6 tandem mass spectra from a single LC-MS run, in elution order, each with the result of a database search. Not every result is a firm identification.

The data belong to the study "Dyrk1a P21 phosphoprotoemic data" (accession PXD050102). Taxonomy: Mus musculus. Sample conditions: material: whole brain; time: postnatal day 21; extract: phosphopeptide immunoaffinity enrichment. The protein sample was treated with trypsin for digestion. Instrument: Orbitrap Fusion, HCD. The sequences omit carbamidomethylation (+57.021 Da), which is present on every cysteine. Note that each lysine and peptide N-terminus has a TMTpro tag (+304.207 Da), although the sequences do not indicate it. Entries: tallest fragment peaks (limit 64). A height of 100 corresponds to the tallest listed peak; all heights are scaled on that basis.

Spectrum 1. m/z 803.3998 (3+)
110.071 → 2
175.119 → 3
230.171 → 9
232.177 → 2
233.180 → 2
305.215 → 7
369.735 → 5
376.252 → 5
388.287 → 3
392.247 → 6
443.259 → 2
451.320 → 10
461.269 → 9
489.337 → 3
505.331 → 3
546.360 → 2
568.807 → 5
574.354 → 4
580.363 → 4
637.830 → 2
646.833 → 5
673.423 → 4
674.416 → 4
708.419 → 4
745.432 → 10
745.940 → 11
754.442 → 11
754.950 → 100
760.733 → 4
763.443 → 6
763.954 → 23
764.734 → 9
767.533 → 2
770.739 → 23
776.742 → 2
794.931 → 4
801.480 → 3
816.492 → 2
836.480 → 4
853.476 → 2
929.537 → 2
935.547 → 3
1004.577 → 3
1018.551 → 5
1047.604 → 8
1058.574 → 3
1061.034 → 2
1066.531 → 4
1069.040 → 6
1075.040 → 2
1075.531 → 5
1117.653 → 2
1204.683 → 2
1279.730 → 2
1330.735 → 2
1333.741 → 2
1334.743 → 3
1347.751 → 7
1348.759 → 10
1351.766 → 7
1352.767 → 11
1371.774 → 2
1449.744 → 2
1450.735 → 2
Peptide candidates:
1. ALGQAASDSS(ph)GPEDMKR [low, 60%]
2. ALGQAASDS(ph)SGPEDMKR [very low, 35%]
The site of the modification is ambiguous.
Protein: BOS complex subunit NOMO1 (Nomo1, Q6GQT9)
Location: 1188-1204
Precursor neutral mass: 2407.178 Da
Ions assigned for the first candidate:
770.739,parent-H3PO4+++
305.215,tag ion
568.807,y7++
376.252,b1
1018.551,b8
369.735,y3++
646.833,y9-H3PO4++
674.416,b4
489.337,b2
175.119,y1
816.492,b6
546.360,b3

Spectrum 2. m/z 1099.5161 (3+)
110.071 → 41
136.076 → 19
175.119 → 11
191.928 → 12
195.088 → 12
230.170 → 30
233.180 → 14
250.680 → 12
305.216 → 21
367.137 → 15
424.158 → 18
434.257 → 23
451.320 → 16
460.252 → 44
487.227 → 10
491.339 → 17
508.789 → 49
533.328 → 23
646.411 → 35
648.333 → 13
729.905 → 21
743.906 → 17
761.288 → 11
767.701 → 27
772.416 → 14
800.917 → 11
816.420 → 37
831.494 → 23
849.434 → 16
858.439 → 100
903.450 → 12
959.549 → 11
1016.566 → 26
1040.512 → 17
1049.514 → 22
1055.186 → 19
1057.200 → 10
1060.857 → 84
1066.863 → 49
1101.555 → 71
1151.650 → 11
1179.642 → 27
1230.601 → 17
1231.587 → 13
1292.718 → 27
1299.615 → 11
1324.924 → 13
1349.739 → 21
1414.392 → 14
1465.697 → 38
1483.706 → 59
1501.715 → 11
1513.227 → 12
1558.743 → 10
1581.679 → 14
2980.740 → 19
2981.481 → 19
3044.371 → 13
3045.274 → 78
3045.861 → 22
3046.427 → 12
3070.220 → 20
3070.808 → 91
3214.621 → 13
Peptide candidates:
1. EVLGQQGYIGHGGDPSS(ph)EPTSPASTPSTR [high, 90%]
2. EVLGQQGYIGHGGDPS(ph)SEPTSPASTPSTR [very low, 5%]
The site of the modification is ambiguous.
Modified residues: phosphorylation on S17
Chemical formula: C130[13C]7H216N37[15N]2O53P
Precursor mass error: -1.6 ppm
Protein: Tripartite motif-containing protein 46 (Trim46, Q7TNM2)
Location: 59-87
Precursor neutral mass: 3295.526 Da
Ions assigned for the first candidate:
858.439,b14++
1101.555,y11
1483.706,y15-H3PO4
1066.863,parent-H3PO4+++
460.252,y4
110.071,imm(H)
816.420,y8
646.411,b3
1292.718,b9
1179.642,b8
1016.566,b7
533.328,b2
434.257,b1
831.494,b5
1049.514,b18-H3PO4++
1349.739,b10
305.216,tag ion
136.076,imm(Y)
1230.601,y12
743.906,b11++
849.434,b14-H2O++
367.137,internal-HGGD
1581.679,y15
772.416,b12++
648.333,y6
903.450,y9
195.088,internal-GH
1299.615,y13-H3PO4
175.119,y1
959.549,b6
800.917,b13++

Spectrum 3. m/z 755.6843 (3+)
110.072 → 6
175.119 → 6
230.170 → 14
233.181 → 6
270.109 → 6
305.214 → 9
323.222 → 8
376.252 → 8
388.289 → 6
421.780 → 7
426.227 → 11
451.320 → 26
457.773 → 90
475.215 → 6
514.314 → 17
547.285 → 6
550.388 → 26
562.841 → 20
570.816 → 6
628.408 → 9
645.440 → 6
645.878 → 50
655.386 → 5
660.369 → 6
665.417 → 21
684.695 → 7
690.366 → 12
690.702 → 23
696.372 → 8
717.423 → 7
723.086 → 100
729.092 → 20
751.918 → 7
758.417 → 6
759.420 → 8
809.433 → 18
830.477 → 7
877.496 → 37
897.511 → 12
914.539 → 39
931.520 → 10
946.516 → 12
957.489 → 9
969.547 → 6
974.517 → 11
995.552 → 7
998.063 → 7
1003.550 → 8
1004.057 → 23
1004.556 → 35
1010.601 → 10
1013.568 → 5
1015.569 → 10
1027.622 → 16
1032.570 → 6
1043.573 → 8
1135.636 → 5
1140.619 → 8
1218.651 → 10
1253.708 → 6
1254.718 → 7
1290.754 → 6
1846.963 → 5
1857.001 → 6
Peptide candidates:
1. RS(ph)S(ph)HDWTTGLLSPSTR [high, 90%]
Modified residues: phosphorylation on S2 and phosphorylation on S3
Chemical formula: C84[13C]7H148N26[15N]2O35P2
Precursor mass error: -0.1 ppm
Protein: A-kinase anchor protein SPHKAP (Sphkap, Q6NSW3)
Location: 1199-1214
Precursor neutral mass: 2264.031 Da
Ions assigned:
931.520,y9
1218.651,y11
305.214,tag ion
830.477,y8
1032.570,y10
175.119,y1
660.369,y6
547.285,y5
110.072,imm(H)
475.215,b5-H3PO4++

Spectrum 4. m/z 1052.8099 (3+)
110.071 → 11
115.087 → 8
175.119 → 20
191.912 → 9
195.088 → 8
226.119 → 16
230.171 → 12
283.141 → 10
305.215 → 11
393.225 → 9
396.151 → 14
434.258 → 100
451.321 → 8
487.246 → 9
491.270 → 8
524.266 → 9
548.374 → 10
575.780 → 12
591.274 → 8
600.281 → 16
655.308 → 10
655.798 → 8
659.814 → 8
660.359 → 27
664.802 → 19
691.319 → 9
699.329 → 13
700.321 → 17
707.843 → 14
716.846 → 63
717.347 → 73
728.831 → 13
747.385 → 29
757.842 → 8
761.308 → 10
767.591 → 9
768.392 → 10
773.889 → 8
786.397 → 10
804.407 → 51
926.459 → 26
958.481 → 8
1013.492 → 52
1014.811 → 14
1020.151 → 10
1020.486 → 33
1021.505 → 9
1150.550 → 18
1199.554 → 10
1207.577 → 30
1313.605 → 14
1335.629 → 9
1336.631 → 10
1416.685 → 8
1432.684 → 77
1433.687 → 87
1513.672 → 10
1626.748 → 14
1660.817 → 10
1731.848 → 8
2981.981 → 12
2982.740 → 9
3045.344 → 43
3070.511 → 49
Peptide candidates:
1. EPESGPGS(ph)GDEAGGLPQGHSGTLMMAFR [very high, 99%]
Modified residues: phosphorylation on S8
Chemical formula: C123[13C]7H204N35[15N]2O48PS2
Precursor mass error: +2.0 ppm
Protein: IQ motif and SEC7 domain-containing protein 3 (Iqsec3, Q3TES0)
Location: 454-481
Precursor neutral mass: 3155.408 Da
Ions assigned:
434.258,b1
1433.687,y13 13C
1432.684,y13
717.347,y13++ 13C
716.846,y13++
1013.492,y9
804.407,b5
1020.486,parent-H3PO4+++ 13C
1207.577,y11
747.385,b4
660.359,b3
926.459,y8
175.119,y1
1150.550,y10
226.119,internal-PQ
707.843,y13-H2O++
1626.748,b15-H3PO4
575.780,y10++
305.215,tag ion
110.071,imm(H)
1336.631,y12 13C
1513.672,b14-H3PO4
283.141,internal-PQG
1020.151,parent-H3PO4+++
1199.554,b10-H3PO4
786.397,b5-H2O
768.392,y6
655.308,y5
1335.629,y12
393.225,y3
524.266,y4
958.481,b7
195.088,internal-GH

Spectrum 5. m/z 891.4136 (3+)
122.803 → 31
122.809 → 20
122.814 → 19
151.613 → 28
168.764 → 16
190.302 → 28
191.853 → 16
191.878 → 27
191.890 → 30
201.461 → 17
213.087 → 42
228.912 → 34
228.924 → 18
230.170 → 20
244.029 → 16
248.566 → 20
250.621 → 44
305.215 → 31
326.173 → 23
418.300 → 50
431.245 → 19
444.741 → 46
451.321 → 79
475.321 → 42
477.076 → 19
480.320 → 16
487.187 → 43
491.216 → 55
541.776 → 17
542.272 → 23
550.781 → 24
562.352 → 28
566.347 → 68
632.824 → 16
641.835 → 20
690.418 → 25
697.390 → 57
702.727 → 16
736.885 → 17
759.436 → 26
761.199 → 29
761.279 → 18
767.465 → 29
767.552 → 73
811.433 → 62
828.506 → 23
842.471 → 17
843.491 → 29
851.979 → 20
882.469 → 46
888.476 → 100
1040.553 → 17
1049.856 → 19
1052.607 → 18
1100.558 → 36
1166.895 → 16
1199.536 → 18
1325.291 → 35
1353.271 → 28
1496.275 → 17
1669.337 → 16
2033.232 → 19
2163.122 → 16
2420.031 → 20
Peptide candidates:
1. GISQS(ph)EPDLSCMTANMDK [very high, 98%]
Modified residues: phosphorylation on S5
Chemical formula: C94[13C]14H181N24[15N]4O41PS3
Precursor mass error: -0.0 ppm
Protein: Voltage-dependent R-type calcium channel subunit alpha-1E (Cacna1e, Q61290)
Location: 1047-1064
Precursor neutral mass: 2671.219 Da
Ions assigned:
888.476,b6-H3PO4
451.321,y1
566.347,y2
811.433,y4
697.390,y3
882.469,y5
475.321,b2
1100.558,b8-H3PO4
305.215,tag ion
562.352,b3
759.436,b5-H3PO4
690.418,b4
326.173,internal-PDL

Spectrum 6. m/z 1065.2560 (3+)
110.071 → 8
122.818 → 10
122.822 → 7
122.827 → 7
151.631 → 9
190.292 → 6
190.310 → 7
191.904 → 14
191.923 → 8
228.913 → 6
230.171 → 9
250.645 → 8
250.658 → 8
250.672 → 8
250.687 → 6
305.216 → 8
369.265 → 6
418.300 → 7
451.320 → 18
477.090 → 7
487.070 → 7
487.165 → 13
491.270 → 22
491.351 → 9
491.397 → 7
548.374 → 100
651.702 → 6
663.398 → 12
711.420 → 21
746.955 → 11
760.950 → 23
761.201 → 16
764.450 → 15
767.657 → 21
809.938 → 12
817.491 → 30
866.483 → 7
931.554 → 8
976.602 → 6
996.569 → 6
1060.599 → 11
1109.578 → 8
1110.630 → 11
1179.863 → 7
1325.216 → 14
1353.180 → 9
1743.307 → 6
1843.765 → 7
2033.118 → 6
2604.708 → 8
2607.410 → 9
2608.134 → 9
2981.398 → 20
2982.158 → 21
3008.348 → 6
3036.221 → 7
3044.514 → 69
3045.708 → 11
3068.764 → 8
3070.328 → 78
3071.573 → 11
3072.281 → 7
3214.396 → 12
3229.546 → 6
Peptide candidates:
1. KVSVSES(ph)NVLLDEEVLTDPK [low, 50%]
2. KVSVS(ph)ESNVLLDEEVLTDPK [very low, 35%]
3. KVS(ph)VSESNVLLDEEVLTDPK [very low, 15%]
The site of the modification is ambiguous.
Protein: Neurofibromin (Nf1, Q04690)
Location: 2597-2616
Precursor neutral mass: 3192.746 Da
Ions assigned for the first candidate:
548.374,y2
817.491,b10-H3PO4++
760.950,b9-H3PO4++
711.420,b8-H3PO4++
451.320,y1
764.450,y4
663.398,y3
809.938,b9++
1060.599,b14-H3PO4++
931.554,b12-H3PO4++
1109.578,b14++
305.216,tag ion
866.483,b10++
976.602,y6
369.265,b1++